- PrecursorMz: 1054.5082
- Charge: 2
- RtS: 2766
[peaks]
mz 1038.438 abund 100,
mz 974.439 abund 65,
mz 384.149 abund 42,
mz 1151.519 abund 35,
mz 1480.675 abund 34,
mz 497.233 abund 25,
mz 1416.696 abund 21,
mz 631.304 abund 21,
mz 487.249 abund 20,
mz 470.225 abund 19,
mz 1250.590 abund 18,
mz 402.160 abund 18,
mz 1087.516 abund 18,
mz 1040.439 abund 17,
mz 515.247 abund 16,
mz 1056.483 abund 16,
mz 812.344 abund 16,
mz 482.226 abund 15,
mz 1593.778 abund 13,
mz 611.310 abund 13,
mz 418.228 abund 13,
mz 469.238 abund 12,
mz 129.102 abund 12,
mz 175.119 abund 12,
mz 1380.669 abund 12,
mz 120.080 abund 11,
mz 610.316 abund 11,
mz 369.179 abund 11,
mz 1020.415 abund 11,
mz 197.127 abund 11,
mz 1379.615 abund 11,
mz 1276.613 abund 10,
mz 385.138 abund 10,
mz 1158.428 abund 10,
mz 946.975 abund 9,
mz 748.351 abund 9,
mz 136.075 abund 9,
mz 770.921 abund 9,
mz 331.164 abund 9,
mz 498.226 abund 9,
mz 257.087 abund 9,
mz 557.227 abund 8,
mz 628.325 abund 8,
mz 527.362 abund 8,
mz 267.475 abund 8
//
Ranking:
* ETNGLITEVLPEGSADSM[Oxidation]TK: 90%
Theoretical neutral mass: 2106.9991 Da
Explained intensity: 66%
Backbone bonds with an ion: 9 of 19
Neutral mass: 2107.002 Da
Order not fixed by the main ion series: E1-G4, P11-E12, G13-D16, S17-K20
Fragment ions: 129.102 -> y1-H2O | 384.149 -> b4-H2O | 385.138 -> b4-NH3 | 402.160 -> b4 | 418.228 -> y4-CH4SO | 482.226 -> y4 | 487.249 -> a5 | 497.233 -> b5-H2O | 515.247 -> b5 | 610.316 -> b6-H2O | 611.310 -> b6-NH3 | 628.325 -> b6 | 812.344 -> y8 | 974.439 -> y10-CH4SO | 1020.415 -> y10-H2O | 1038.438 -> y10 | 1087.516 -> y11-CH4SO | 1151.519 -> y11 | 1250.590 -> y12 | 1379.615 -> y13 | 1480.675 -> y14 | 1593.778 -> y15

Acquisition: Organism of origin: Arabidopsis thaliana. Digestion of the proteins employed trypsin. Setup: Orbitrap Exploris 480, HCD.